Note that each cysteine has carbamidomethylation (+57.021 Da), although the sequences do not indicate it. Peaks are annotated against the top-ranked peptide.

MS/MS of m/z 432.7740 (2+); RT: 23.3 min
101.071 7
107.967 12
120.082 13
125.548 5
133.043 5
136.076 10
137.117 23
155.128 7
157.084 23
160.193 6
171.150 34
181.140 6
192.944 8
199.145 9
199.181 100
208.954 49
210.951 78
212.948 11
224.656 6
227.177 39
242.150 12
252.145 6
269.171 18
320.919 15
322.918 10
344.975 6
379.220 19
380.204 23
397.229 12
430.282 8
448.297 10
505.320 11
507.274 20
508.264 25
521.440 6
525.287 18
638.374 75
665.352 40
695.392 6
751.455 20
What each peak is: 155.13: y1, 269.17: y2, 397.23: y3, 525.29: y4, 638.37: y5, 751.46: y6, 227.18: b2, 137.12: y1-H2O, 252.15: y2-NH3, 379.22: y3-H2O, 380.20: y3-NH3, 508.26: y4-NH3, 199.18: a2, 242.15: int. IQ, 101.07: imm(Q)
Ranking:
1. LLIQQNK(+8.01): high
PTMs: a heavy SILAC label on K7
Molecular formula: C32[13C]6H69N9[15N]2O11
Bonds covered: 6 of 6
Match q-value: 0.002
Residues the ladder does not order: none

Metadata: Sample source (organism): Homo sapiens. Conditions of this sample: strain: SNU-5; material: cells; health: stomach cancer; fraction: fraction 7. Digestion of the proteins employed trypsin. These are HCD spectra acquired on Q Exactive.